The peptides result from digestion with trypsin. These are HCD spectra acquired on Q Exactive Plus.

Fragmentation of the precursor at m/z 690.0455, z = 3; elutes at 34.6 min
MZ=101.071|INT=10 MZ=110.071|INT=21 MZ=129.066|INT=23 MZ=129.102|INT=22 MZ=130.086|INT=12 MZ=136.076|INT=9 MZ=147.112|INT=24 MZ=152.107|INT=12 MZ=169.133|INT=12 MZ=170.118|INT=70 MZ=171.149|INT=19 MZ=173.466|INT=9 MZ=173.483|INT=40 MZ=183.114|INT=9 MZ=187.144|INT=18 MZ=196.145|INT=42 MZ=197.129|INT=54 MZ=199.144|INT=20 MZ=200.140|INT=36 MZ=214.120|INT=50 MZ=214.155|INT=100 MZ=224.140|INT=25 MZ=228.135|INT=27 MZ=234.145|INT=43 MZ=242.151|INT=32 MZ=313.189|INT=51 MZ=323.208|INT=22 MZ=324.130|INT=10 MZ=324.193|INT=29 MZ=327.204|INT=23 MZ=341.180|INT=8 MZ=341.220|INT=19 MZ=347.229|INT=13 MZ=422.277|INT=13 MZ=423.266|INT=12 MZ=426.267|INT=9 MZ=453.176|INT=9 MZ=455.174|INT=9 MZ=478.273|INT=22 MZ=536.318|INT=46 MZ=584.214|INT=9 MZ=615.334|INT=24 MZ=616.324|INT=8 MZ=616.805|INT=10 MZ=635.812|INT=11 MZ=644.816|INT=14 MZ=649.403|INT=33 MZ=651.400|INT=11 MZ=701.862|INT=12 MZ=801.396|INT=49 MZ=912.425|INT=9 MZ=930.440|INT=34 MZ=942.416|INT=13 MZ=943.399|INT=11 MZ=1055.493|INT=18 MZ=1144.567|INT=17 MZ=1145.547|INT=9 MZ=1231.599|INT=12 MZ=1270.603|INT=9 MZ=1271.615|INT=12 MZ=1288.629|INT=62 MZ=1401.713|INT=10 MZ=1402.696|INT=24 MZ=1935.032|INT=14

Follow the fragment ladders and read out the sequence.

Taking the precursor at m/z 690.0455 with its charge of 3+, we get a neutral mass of 2067.115 Da.

y series, reading in from the C-terminus, initial value water plus a proton (19.018):
y1 147.112: +128.094 = K
y2 234.145: +87.033 = S
y3 347.229: +113.084 = L/I
y4 478.273: +131.044 = M
y5 615.334: +137.061 = H
y 801.396: +186.062 = a gap, perhaps W, or A + D, or E + G
y 930.440: +129.044 = E
y 1144.567: +214.127 = a gap, perhaps L/I + T
y 1231.599: +87.032 = S
y 1288.629: +57.030 = G
y 1401.713: +113.084 = L/I
End of the y ladder to MH+: 666.41 = an unresolved gap

We read the b series from the N-terminus, starting from a proton (1.007):
b2 242.151: +241.144 = a gap, perhaps L/I + Q
b3 341.220: +99.069 = V

Between the cleavages of b 341.220 and y 1401.713, by the precursor mass: 326.20 = an unresolved gap

These steps get as far as <gap 241.144>V<gap 326.20>LGS<gap 214.127>E<gap 186.062>HMLSK, leaving the gaps open. L stands for leucine or isoleucine, which have the same mass.

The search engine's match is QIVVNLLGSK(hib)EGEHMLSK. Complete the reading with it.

241.144 = QI (calculated 241.143)
326.20 = VNL (calculated 326.195)
214.127 = K(hib) (calculated 214.132)
186.062 = GE (calculated 186.064)
Calculated mass 2067.103 Da; observed 2067.115 Da.

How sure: 90%
Ions assigned:
101.071 a1
110.071 imm(H)
129.102 y1-18
130.086 y1-17
147.112 y1
171.149 int(VV-28)
199.144 int(VV)
200.140 int(NL-28)
214.120 int(VN)
214.155 a2
224.140 b2-18
228.135 int(NL)
234.145 y2
242.151 b2
313.189 int(VVN)
323.208 b3-18
324.130 int(GEH)
324.193 b3-17
327.204 int(VNL)
341.220 b3
347.229 y3
422.277 b4-18
423.266 b4-17
453.176 int(EGEH)
455.174 int(GEHM)
478.273 y4
536.318 b5-18
615.334 y5
635.812 y11-18(2+)
644.816 y11(2+)
649.403 b6-18
801.396 y7
912.425 y8-18
930.440 y8
1144.567 y9
1231.599 y10
1270.603 y11-18
1271.615 y11-17
1288.629 y11
1401.713 y12